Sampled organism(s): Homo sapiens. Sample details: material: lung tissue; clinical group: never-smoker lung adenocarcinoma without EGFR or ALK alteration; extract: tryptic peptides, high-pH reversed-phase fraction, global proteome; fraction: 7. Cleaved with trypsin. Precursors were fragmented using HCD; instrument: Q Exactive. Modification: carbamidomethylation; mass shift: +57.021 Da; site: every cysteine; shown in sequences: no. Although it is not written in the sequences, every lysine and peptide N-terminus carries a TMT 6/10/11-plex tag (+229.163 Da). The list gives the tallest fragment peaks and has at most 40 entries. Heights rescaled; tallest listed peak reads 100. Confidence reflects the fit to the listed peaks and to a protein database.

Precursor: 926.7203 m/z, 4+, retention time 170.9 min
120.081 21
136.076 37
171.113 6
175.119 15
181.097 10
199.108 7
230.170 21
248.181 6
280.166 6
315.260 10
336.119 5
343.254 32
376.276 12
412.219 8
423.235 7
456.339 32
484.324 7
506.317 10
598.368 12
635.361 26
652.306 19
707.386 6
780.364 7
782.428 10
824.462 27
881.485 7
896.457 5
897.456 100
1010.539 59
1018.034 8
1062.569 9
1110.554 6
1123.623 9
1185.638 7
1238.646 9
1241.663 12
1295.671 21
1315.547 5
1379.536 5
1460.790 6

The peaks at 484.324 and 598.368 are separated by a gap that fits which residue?
The match is asparagine (N): gap 114.044, residue mass 114.043.

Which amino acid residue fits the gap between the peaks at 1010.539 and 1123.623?
Gap of 113.084 observed, consistent with residue mass 113.084 for leucine or isoleucine (L/I).

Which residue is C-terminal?
R, arginine.

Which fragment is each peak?
- y1+ +R, 175.119
- y4+ +PVI, 484.324
- y5+ +N, 598.368
- y7+ +PE, 824.462
- y9+ +HT, 1062.569
- b1+ +L, 343.254
- b2+ +Y, 506.317
- b3+ +E, 635.361
- b4+ +F, 782.428
- b5+ +D, 897.456
- b6+ +L, 1010.539
- b7+ +I, 1123.623
- b8+ +D, 1238.646
- b9+ +G, 1295.671
- y13-CH4SO+, 1460.790
- a1+, 315.260
- int(PT-CO), 171.113
- int(PT-H2O), 181.097
- int(PT), 199.108
- int(DGY), 336.119
- int(PTVN), 412.219
- imm F, 120.081
- imm Y, 136.076
- whole tag, 230.170

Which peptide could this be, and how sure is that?
LYEFDLIDGYFPTVNYTTM(ox)IHTPENPVIR
Confidence in the match: 0.99
Could also be: n/a